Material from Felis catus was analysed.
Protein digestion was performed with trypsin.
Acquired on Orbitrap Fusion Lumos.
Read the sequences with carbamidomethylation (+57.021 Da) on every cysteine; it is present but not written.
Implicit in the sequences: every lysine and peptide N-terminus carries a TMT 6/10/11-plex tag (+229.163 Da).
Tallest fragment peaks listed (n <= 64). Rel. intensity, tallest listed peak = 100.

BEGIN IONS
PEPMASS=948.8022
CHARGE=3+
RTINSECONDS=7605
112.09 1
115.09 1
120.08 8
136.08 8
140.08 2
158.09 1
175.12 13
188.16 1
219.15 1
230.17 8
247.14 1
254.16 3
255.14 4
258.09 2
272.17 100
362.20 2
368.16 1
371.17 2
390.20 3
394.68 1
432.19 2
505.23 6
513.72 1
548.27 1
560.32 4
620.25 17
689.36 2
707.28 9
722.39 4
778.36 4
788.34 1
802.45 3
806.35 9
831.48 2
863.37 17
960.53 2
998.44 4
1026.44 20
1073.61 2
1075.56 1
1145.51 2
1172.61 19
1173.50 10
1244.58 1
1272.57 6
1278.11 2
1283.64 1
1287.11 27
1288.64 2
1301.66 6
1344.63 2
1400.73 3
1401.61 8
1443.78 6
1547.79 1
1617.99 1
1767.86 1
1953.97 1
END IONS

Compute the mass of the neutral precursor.
2843.385 Da = 3 × (m/z − 1.00728).

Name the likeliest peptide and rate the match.
CDDSVGYFVEPCIIESKDPR - confident, 99%

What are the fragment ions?
175.12 is y1, 272.17 is y2, 831.48 is y5, 960.53 is y6, 1073.61 is y7, 1443.78 is y10, 722.39 is y10 2+, 390.20 is b1, 505.23 is b2, 620.25 is b3, 707.28 is b4, 806.35 is b5, 863.37 is b6, 1026.44 is b7, 1173.50 is b8, 1272.57 is b9, 1401.61 is b10, 1287.11 is b18 2+, 158.09 is y1-NH3, 254.16 is y2-H2O, 255.14 is y2-NH3, 788.34 is b5-H2O, 1278.11 is b18-H2O 2+, 362.20 is a1, 778.36 is a5, 998.44 is a7, 1145.51 is a8, 1244.58 is a9, 219.15 is internal-FV-CO, 247.14 is internal-FV, 258.09 is internal-PC, 368.16 is internal-GYF, 371.17 is internal-PCI, 560.32 is internal-SKD, 689.36 is internal-ESKD, 112.09 is immonium R-NH3, 120.08 is immonium F, 136.08 is immonium Y, 230.17 is whole tag